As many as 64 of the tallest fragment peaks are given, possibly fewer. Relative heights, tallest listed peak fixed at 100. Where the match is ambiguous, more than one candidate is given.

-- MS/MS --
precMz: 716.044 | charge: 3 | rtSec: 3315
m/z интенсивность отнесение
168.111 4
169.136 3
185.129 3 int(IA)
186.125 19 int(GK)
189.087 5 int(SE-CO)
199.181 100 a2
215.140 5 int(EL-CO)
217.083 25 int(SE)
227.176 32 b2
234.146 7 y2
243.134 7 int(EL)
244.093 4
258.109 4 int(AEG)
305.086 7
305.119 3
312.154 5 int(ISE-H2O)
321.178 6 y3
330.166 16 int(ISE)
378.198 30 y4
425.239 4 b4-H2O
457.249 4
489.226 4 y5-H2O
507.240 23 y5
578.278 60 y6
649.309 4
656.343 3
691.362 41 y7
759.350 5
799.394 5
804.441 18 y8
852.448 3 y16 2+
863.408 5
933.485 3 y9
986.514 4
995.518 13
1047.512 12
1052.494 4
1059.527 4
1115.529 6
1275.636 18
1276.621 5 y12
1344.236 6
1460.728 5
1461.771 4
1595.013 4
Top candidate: LISELEGKDLN(deam)ELIAEGSSK (prob. 35%); alternatively something else (prob. 65%)
Measured neutral mass: 2145.110 Da

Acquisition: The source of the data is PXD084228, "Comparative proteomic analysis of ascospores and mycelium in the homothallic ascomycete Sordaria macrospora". In terms of species, the sample is from Sordaria macrospora. Sample conditions: genotype: wild type; medium: SWG medium. Peptides were produced with trypsin as the protease. Fragment spectra were generated by HCD and measured on Q Exactive HF.